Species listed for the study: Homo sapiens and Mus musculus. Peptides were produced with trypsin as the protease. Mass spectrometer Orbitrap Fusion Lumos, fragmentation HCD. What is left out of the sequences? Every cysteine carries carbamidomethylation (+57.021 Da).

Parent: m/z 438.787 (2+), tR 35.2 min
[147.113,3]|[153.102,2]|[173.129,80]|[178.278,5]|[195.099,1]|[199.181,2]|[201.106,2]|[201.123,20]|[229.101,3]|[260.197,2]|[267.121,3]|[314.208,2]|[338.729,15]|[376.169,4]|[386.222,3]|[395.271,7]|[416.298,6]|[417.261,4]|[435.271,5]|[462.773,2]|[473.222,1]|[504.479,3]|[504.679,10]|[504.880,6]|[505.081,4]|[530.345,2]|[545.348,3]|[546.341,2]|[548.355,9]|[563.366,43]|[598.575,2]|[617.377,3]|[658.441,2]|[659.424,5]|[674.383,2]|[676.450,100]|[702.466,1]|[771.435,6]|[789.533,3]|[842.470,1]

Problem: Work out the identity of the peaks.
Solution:
147.113: y1
173.129: a2
201.123: b2
260.197: y2
314.208: b3
338.729: y5++
395.271: y6++
416.298: y3
417.261: int. LFR
530.345: int. LLFR
546.341: y4-NH3
563.366: y4
617.377: b5
659.424: y5-NH3
676.450: y5
789.533: y6

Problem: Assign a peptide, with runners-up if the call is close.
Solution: SLLFRLK
Match confidence: 99%

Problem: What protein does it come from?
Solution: Terminal uridylyltransferase 4 (TUT4, Q5TAX3, Homo sapiens), residues 1313 to 1319; the same sequence is also encoded elsewhere (other genes: 2).

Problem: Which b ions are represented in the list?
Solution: b2, b3 and b5.

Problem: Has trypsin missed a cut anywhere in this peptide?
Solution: 1, after R5.